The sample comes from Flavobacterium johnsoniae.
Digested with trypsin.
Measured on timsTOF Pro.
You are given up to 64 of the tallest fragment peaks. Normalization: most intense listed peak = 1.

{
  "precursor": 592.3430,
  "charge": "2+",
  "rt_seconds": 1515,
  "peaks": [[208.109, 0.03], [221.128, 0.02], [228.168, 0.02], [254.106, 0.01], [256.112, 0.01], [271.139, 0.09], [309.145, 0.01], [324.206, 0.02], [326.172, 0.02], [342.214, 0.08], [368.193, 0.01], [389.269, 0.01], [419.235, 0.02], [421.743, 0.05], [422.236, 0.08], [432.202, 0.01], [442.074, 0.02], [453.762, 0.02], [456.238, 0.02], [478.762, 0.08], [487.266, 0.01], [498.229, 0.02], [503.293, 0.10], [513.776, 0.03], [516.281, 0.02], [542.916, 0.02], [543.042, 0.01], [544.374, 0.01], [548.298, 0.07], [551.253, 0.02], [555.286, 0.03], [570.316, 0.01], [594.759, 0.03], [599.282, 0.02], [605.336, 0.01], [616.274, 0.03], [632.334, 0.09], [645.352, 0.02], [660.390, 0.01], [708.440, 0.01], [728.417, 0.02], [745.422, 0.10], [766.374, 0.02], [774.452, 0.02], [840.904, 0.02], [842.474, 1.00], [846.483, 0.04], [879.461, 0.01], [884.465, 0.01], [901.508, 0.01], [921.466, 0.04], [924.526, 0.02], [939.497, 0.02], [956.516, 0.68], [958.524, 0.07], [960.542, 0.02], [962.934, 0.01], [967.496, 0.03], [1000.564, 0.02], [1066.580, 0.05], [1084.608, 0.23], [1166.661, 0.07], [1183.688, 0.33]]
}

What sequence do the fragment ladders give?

A precursor at m/z 592.3430 with charge 2+ means a neutral mass of 1182.671 Da.

The y ions, taken from the C-terminus, build up from water plus a proton (19.018):
y? 503.293: +484.275 = residues not identified by this step
y? 632.334: +129.041 = E
y? 745.422: +113.088 = L/I
y? 842.474: +97.052 = P
y? 956.516: +114.042 = N
y? 1084.608: +128.092 = K
From the end of the y ladder to the whole peptide (MH+): 99.07 = V

b ions, from the N-terminus, starting at a proton (1.007):
b2 228.168: +227.161 = a gap that could be K + V
b3 342.214: +114.046 = N

Reading, N- to C-terminus: VKNPLE{484.275} (unresolved stretches are given as masses). I and L are not distinguished.

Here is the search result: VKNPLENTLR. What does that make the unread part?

- NTLR: calculated 484.276, observed 484.275
The whole peptide comes to 1182.672 Da, against 1182.671 measured.

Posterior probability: 0.99
What each peak is: 228.17: b2, 324.21: b3-18, 342.21: b3, 421.74: y7^2+, 422.24: b4-17, 478.76: y8^2+, 503.29: y4, 632.33: y5, 745.42: y6, 842.47: y7, 879.46: b8-17, 939.50: y8-17, 956.52: y8, 1084.61: y9